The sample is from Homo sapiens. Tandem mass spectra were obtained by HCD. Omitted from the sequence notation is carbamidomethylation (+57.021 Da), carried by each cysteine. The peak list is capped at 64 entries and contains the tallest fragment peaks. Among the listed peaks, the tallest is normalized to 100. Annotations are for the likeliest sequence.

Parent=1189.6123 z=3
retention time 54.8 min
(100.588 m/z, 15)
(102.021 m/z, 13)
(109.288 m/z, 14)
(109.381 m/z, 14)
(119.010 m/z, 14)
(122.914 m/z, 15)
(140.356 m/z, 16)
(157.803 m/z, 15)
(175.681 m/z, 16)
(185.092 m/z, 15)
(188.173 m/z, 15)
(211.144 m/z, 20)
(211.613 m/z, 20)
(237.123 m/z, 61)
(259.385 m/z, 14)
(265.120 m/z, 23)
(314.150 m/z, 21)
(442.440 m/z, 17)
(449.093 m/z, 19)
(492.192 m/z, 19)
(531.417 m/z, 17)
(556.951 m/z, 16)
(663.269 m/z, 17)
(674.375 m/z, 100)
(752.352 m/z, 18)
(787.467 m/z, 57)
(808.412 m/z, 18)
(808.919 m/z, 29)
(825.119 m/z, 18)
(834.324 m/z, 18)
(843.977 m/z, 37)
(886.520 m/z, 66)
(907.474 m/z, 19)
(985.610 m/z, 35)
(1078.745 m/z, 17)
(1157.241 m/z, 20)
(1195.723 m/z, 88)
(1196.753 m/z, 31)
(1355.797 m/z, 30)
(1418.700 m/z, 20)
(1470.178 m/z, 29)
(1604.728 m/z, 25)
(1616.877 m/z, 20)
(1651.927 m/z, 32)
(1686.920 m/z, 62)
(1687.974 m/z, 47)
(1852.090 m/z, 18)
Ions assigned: y6 at 674.38, y7 +L at 787.47, y8 +V at 886.52, y9 +V at 985.61, y11 +PL at 1195.72, y15 at 1686.92, y15++ at 843.98, b2 +TY at 265.12, b6 at 752.35, a2 at 237.12, int PS at 185.09, int PI at 211.14, int AQN at 314.15, int PSFC at 492.19
Suggested sequence: TYPFGWYQKPIAQNNAPSFCPLVVLPSLTEK with an M+1 precursor (fair, 80%)
Neutral mass: 3565.815 Da (M+1 peak)